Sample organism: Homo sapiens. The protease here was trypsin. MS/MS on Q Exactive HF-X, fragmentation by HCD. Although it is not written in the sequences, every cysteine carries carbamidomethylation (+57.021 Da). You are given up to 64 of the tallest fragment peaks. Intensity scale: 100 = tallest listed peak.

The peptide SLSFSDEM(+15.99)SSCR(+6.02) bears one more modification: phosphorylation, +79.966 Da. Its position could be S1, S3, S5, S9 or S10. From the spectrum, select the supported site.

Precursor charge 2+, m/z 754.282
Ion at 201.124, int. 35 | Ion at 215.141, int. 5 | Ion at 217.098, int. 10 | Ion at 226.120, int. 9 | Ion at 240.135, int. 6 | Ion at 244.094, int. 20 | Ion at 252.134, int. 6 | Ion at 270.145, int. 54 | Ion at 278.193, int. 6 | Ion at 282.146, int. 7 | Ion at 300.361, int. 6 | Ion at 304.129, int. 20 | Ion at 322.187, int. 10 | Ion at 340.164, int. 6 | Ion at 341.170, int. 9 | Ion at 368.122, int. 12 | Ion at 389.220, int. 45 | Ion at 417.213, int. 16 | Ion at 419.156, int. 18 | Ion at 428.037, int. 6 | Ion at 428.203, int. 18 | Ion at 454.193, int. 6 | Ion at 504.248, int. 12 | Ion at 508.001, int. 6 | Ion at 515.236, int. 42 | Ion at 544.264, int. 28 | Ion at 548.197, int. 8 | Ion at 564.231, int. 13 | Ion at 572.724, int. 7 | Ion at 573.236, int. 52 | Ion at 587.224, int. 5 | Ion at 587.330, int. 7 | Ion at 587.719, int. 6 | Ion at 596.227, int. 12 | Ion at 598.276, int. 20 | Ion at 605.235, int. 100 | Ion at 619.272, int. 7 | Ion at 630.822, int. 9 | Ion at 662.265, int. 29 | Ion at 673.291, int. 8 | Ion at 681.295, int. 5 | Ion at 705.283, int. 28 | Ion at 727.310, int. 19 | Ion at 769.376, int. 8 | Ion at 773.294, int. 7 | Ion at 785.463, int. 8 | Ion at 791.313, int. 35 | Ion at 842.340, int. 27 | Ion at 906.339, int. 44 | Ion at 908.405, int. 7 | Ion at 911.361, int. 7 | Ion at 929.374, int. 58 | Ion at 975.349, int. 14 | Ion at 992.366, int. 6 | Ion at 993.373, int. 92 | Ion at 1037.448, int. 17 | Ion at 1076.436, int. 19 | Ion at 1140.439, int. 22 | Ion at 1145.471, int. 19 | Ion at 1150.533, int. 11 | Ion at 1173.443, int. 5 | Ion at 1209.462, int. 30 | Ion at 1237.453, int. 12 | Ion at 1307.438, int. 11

S3 is the site: SLS(+79.97)FSDEM(+15.99)SSCR(+6.02). The ions b2 at 201.124 and y10 at 1307.438 fit S3 and not S1. Ion evidence (b3 at 368.122, y8 at 993.373 and y9 at 1140.439) fits S3, not S5. The site that agrees with y4 at 515.236, y7 at 906.339 and y8 at 993.373 is S3 and not S9.

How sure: secure, 99%
Peak annotations:
y2 +CR(+6.02)	341.170
y3 +S	428.203
y4 +S	515.236
y5 +M(+15.99)	662.265
y6 +E	791.313
y7 +D	906.339
y8 +S	993.373
y9 +F	1140.439
y10 +S(+79.97)	1307.438
b2 +SL	201.124
b3 +S(+79.97)	368.122
y5-64	598.276
y6-64	727.310
y6-18	773.294
y7-64	842.340
y8-64	929.374
y9-64	1076.436
y10-98	1209.462
y10-98(2+)	605.235
b3-98	270.145
b4-98	417.213
b5-98	504.248
b6-98	619.272